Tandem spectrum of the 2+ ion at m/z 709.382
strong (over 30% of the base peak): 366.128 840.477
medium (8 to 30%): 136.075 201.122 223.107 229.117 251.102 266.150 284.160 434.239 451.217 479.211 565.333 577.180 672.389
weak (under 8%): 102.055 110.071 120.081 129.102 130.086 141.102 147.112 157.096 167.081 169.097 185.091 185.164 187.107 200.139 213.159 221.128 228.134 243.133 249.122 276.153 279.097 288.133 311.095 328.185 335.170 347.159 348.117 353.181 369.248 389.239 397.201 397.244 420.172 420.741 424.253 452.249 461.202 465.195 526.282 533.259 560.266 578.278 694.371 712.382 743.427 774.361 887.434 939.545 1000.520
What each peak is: 147.11 [y1] | 276.15 [y2] | 389.24 [y3] | 672.39 [y6] | 743.43 [y7] | 840.48 [y8] | 420.74 [y8 2+] | 939.55 [y9] | 251.10 [b2] | 366.13 [b3] | 479.21 [b4] | 578.28 [b5] | 129.10 [y1-H2O] | 130.09 [y1-NH3] | 328.19 [y6-NH3 2+] | 348.12 [b3-H2O] | 461.20 [b4-H2O] | 560.27 [b5-H2O] | 223.11 [a2] | 451.22 [a4] | 141.10 [int(PA-CO)] | 157.10 [int(PS-CO)] | 167.08 [int(PS-H2O)] | 169.10 [int(PA)] | 185.09 [int(PS)] | 185.16 [int(LV-CO)] | 187.11 [int(SV)] | 201.12 [int(DL-CO)] | 213.16 [int(LV)] | 229.12 [int(DL)] | 243.13 [int(IE)] | 266.15 [int(PAP)] | 279.10 [int(YD)] | 284.16 [int(PSV)] | 353.18 [int(PAPS)] | 397.24 [int(PSVI)] | 452.25 [int(PAPSV)] | 526.28 [int(PSVIE)] | 565.33 [int(PAPSVI)] | 102.06 [imm E] | 136.08 [imm Y]
First choice: SYDLVPAPSVIEK, 0.99
Modified residues: none
Formula: C65H104N14O21
Bond coverage: 9 of 12
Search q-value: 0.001

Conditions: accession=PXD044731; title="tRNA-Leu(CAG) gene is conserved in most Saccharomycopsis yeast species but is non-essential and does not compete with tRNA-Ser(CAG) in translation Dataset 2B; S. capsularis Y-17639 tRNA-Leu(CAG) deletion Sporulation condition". Material from Saccharomycopsis capsularis was analysed. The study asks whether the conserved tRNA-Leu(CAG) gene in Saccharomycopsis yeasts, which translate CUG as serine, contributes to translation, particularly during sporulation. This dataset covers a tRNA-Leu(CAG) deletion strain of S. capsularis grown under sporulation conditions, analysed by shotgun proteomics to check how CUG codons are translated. Proteins were cut into peptides with trypsin. Spectra from Q Exactive. Fragments with a clear isotope pattern were recalculated as singly charged ions.